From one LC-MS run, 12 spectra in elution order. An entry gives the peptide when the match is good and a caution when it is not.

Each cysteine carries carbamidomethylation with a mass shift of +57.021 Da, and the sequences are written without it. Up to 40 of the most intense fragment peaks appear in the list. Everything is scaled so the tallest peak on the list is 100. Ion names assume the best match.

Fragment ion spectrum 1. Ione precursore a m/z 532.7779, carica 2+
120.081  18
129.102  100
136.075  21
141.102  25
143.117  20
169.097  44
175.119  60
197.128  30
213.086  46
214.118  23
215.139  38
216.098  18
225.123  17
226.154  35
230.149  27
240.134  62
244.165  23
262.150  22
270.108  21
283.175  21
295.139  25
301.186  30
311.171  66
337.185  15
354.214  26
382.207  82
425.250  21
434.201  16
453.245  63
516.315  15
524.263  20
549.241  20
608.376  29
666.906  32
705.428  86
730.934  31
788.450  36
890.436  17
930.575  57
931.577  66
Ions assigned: nothing assigned
Putative peptide: no peptide assigned
Observed mass: 1063.541 Da

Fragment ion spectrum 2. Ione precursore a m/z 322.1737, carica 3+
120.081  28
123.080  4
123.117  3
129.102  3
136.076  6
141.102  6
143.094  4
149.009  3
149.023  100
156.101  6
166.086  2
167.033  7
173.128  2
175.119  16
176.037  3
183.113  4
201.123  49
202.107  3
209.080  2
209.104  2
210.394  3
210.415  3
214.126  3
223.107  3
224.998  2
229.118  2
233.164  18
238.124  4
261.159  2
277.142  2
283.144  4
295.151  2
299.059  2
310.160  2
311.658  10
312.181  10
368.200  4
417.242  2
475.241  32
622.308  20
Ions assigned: 175.119 -> y1 +R; 312.181 -> y2 +H; 475.241 -> y3 +Y; 238.124 -> y3++; 622.308 -> y4 +F; 311.658 -> y4++; 368.200 -> y5++ +L; 229.118 -> b2 +DI; 295.151 -> y2-NH3; 201.123 -> a2; 233.164 -> int LF-CO; 261.159 -> int LF; 120.081 -> F immonium; 136.076 -> Y immonium
Putative peptide: DILFYHR selected as M+1
Chance of being right: 99%
Next best: none close
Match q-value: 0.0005
Protein: DNA-directed RNA polymerase subunit beta'' (rpoC2, P56764)
Location: 1355-1361
Taxon: Arabidopsis thaliana
Observed mass: 963.499 Da (M+1 peak)

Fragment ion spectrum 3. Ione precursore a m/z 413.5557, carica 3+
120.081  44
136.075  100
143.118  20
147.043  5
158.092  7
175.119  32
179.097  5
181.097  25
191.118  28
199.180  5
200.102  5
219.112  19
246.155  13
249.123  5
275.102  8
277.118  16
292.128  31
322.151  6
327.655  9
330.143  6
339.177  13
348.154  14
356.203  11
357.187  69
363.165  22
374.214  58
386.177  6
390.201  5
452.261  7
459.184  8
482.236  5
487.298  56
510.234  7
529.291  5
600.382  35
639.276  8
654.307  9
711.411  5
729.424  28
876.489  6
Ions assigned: 175.119 -> y1 +R; 246.155 -> y2 +A; 374.214 -> y3 +Q; 487.298 -> y4 +I; 600.382 -> y5 +L; 729.424 -> y6 +E; 876.489 -> y7 +F; 292.128 -> b2 +YQ; 363.165 -> b3 +A; 510.234 -> b4 +F; 639.276 -> b5 +E; 158.092 -> y1-NH3; 356.203 -> y3-H2O; 357.187 -> y3-NH3; 179.097 -> y3-NH3++; 711.411 -> y6-H2O; 529.291 -> y9-H2O++; 275.102 -> b2-NH3; 482.236 -> a4; 191.118 -> int AF-CO; 200.102 -> int QA; 219.112 -> int AF; 249.123 -> int FE-CO; 277.118 -> int FE; 330.143 -> int AFE-H2O; 348.154 -> int AFE; 390.201 -> int FEL; 120.081 -> F immonium; 136.075 -> Y immonium
Putative peptide: YQAFELIQAR
Chance of being right: 75%
Next best: something unlisted, 25%
Observed mass: 1237.645 Da

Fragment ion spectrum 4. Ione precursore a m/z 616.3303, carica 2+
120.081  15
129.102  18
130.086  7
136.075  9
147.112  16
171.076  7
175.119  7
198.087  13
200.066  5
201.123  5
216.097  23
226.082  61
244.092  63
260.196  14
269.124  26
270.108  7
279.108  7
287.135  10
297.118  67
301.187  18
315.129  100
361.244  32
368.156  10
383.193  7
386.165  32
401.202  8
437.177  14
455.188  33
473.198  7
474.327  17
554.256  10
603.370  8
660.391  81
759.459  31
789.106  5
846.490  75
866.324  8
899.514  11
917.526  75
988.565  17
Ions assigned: 147.112 -> y1 +K; 260.196 -> y2 +L; 361.244 -> y3 +T; 474.327 -> y4 +I; 603.370 -> y5 +E; 660.391 -> y6 +G; 759.459 -> y7 +V; 846.490 -> y8 +S; 917.526 -> y9 +A; 988.565 -> y10 +A; 244.092 -> b2 +[Formyl]-NT; 315.129 -> b3 +A; 386.165 -> b4 +A; 473.198 -> b5 +S; 129.102 -> y1-H2O; 130.086 -> y1-NH3; 899.514 -> y9-H2O; 226.082 -> b2-H2O; 297.118 -> b3-H2O; 368.156 -> b4-H2O; 455.188 -> b5-H2O; 554.256 -> b6-H2O; 216.097 -> a2; 287.135 -> a3; 401.202 -> int GEIT
Putative peptide: [Formyl]-NTAASVGEITLK
Chance of being right: 85%
Next best: something unlisted, 15%
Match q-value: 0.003
Observed mass: 1230.646 Da

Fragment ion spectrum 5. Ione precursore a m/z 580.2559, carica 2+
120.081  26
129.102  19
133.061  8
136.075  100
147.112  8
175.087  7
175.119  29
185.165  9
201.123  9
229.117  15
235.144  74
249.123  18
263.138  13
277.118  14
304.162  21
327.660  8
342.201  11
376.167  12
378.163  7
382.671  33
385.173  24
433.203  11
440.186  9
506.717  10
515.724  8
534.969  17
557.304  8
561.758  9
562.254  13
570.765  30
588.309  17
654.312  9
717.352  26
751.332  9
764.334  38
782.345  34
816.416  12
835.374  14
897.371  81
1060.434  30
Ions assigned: 175.119 -> y1 +R; 304.162 -> y2 +E; 433.203 -> y3 +E; 782.345 -> y5 +W[Oxidation]F; 897.371 -> y6 +D; 1060.434 -> y7 +Y; 263.138 -> b2 +VY; 378.163 -> b3 +D; 764.334 -> y5-H2O; 382.671 -> y5-H2O++; 440.186 -> y6-H2O++; 235.144 -> a2; 249.123 -> int FE-CO; 277.118 -> int FE; 120.081 -> F immonium; 136.075 -> Y immonium
Putative peptide: VYDW[Oxidation]FEER
Chance of being right: 75%
Next best: something unlisted, 25%
Observed mass: 1158.497 Da

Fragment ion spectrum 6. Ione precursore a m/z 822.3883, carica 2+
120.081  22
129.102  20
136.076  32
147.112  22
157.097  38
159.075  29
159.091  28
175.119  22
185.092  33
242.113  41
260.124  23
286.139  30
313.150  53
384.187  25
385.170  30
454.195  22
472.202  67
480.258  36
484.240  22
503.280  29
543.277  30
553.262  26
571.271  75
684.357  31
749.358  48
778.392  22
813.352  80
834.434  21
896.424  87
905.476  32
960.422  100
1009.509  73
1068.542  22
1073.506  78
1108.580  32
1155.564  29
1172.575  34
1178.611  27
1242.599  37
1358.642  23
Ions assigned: 813.352 -> y7; 960.422 -> y8 +F; 1073.506 -> y9 +I; 1172.575 -> y10 +V; 1358.642 -> y12 +GE; 185.092 -> b2 +SP; 286.139 -> b3 +T; 472.202 -> b5 +GE; 571.271 -> b6 +V; 684.357 -> b7 +I; 749.358 -> y7-CH4SO; 896.424 -> y8-CH4SO; 1009.509 -> y9-CH4SO; 1108.580 -> y10-CH4SO; 454.195 -> b5-H2O; 553.262 -> b6-H2O; 157.097 -> a2; 543.277 -> a6; 159.075 -> int TG; 385.170 -> int PTGE; 484.240 -> int PTGEV; 120.081 -> F immonium
Putative peptide: SPTGEVIFGGETM[Oxidation]RF
Chance of being right: 90%
Next best: none close
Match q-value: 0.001
Protein: Photosystem II CP43 reaction center protein (psbC, P56778)
Location: 344-358
Taxon: Arabidopsis thaliana
Observed mass: 1642.762 Da

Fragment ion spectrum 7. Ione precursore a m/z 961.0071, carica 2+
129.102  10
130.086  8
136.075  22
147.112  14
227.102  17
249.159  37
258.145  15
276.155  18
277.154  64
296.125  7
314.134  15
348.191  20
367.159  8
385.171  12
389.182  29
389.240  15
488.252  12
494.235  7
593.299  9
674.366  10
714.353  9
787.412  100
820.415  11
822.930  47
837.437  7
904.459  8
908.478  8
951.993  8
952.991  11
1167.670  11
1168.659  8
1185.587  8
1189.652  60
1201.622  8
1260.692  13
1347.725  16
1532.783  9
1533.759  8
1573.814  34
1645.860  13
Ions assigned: nothing assigned
Putative peptide: no peptide assigned
Observed mass: 1920.000 Da

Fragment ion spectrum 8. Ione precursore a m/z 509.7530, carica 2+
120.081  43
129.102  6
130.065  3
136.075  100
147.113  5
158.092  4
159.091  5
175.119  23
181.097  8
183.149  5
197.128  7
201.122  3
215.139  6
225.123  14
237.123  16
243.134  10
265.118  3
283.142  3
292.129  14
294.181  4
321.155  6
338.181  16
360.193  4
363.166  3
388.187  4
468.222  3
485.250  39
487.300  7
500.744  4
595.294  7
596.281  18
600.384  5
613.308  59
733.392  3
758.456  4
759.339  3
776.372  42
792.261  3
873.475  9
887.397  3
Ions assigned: 175.119 -> y1 +R; 338.181 -> y2 +Y; 485.250 -> y3 +F; 613.308 -> y4 +Q; 776.372 -> y5 +Y; 243.134 -> b2 +[Formyl]-IT; 158.092 -> y1-NH3; 321.155 -> y2-NH3; 468.222 -> y3-NH3; 595.294 -> y4-H2O; 596.281 -> y4-NH3; 759.339 -> y5-NH3; 225.123 -> b2-H2O; 388.187 -> b3-H2O; 215.139 -> a2; 500.744 -> precursor-H2O++; 237.123 -> int TY-CO; 265.118 -> int TY; 292.129 -> int YQ; 120.081 -> F immonium; 136.075 -> Y immonium
Putative peptide: [Formyl]-ITYQFYR
Chance of being right: 80%
Next best: IT[Formyl]YQFYR, 10%
The fragments leave the site open.
Observed mass: 1017.491 Da

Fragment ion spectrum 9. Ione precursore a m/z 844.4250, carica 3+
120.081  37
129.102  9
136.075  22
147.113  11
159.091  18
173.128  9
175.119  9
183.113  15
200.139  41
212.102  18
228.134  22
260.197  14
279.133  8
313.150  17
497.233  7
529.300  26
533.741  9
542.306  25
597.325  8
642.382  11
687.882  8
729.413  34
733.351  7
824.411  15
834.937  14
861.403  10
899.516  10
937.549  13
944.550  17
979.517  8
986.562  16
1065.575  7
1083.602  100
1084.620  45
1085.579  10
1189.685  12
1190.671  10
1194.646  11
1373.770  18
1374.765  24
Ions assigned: 147.113 -> y1 +K; 260.197 -> y2 +L; 529.300 -> y5 +GPD; 642.382 -> y6 +L; 729.413 -> y7 +S; 899.516 -> y9 +GI; 986.562 -> y10 +S; 1083.602 -> y11 +P; 542.306 -> y11++; 228.134 -> b2 +NL; 129.102 -> y1-H2O; 1194.646 -> y12-NH3; 597.325 -> y12-H2O++; 200.139 -> a2; 313.150 -> int QPS; 120.081 -> F immonium
Putative peptide: NLN[Deamidated]GSTPQTTSFAQPSGISLGPDLK
Chance of being right: 85%
Next best: something unlisted, 15%
Observed mass: 2530.253 Da

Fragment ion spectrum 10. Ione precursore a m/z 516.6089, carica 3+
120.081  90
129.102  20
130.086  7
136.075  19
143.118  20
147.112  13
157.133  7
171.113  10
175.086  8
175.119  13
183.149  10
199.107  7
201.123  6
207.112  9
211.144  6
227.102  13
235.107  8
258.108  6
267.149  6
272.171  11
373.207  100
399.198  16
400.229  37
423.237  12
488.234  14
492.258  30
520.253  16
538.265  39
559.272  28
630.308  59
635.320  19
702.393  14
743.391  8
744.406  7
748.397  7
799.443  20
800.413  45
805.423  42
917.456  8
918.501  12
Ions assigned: 147.112 -> y1 +K; 373.207 -> y3 +PE; 488.234 -> y4 +D; 559.272 -> y5 +A; 630.308 -> y6 +A; 743.391 -> y7 +L; 800.413 -> y8 +G; 423.237 -> b3 +KFF; 538.265 -> b4 +D; 635.320 -> b5 +P; 748.397 -> b6 +L; 805.423 -> b7 +G; 918.501 -> b8 +L; 129.102 -> y1-H2O; 130.086 -> y1-NH3; 520.253 -> b4-H2O; 143.118 -> int LG-CO; 171.113 -> int LG; 183.149 -> int PL-CO; 199.107 -> int PE-CO; 211.144 -> int PL; 227.102 -> int PE; 258.108 -> int AAD; 120.081 -> F immonium
Putative peptide: KFFDPLGLAADPEK
Chance of being right: 99%
Next best: none close
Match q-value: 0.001
Observed mass: 1546.805 Da

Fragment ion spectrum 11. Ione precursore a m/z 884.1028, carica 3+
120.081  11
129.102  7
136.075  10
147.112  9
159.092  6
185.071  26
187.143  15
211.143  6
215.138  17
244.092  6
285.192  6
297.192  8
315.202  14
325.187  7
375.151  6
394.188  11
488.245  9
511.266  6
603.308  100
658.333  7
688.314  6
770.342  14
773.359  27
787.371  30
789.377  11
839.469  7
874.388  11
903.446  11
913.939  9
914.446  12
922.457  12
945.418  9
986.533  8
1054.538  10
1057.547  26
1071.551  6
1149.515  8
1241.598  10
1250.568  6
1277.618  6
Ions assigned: nothing assigned
Putative peptide: none found
Observed mass: 2649.287 Da

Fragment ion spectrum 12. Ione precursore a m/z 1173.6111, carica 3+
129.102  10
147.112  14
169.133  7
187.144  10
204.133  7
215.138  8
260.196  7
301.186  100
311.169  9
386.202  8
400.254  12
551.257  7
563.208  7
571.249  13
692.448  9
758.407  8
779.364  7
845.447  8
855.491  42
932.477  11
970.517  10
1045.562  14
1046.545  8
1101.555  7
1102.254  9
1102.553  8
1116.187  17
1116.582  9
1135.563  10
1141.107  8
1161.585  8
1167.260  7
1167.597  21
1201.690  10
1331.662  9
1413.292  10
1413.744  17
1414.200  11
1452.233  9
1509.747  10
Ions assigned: 147.112 -> y1 +K; 260.196 -> y2 +L; 187.144 -> y3++ +L; 855.491 -> y8; 970.517 -> y9 +D; 215.138 -> b2 +IT; 386.202 -> b4 +NG; 1509.747 -> b28++; 129.102 -> y1-H2O; 311.169 -> b3-H2O; 301.186 -> a3; 1167.597 -> precursor-H2O+++
Putative peptide: ITNGLDFEDKLHP[Oxidation]GGPFDPLGLAKDPEQGALLK
Chance of being right: 30%
Next best: something unlisted, 70%
Observed mass: 3517.811 Da

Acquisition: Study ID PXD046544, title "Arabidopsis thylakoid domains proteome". Sampled organism(s): Arabidopsis thaliana. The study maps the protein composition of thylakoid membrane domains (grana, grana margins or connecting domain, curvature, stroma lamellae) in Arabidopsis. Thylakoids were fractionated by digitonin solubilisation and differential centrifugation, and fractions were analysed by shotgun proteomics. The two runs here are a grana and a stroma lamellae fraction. Sample details: strain: Col-0; genotype: wild type; material: thylakoid grana fraction. The peptides result from digestion with trypsin. Acquisition: HCD on Q Exactive.